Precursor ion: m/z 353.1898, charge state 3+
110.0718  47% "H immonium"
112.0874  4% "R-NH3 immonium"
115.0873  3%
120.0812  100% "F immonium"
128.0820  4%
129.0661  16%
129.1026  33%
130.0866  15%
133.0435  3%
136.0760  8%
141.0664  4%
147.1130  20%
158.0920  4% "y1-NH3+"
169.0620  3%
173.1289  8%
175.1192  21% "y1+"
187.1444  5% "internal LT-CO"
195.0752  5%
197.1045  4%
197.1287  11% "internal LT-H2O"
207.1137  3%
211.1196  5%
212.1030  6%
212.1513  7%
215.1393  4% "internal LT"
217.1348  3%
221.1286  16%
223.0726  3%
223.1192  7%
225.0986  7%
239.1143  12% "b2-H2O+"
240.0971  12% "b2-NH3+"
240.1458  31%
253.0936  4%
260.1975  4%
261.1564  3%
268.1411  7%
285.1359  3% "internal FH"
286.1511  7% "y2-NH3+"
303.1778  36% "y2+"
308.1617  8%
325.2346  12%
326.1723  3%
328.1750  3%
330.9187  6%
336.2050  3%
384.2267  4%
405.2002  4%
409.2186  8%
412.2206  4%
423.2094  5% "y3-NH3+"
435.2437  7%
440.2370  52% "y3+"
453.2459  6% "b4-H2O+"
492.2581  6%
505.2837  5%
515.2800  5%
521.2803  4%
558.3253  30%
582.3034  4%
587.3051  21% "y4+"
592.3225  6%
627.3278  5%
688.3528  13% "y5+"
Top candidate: QQLTFHQR, 0.99
PTMs: none | Chemical formula: C46H72N16O13 | Monoisotopic mass: 1056.5465 Da | Matched intensity: 50% | Cleavages seen: 5 of 7 | Protein match: Zinc finger protein 30 homolog (ZFP30, Q9Y2G7) | Position in protein: 171-178 | Protein's organism: Homo sapiens | Neutral mass: 1056.548 Da

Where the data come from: organism=Homo sapiens. Cleaved with trypsin. Precursors were fragmented using HCD.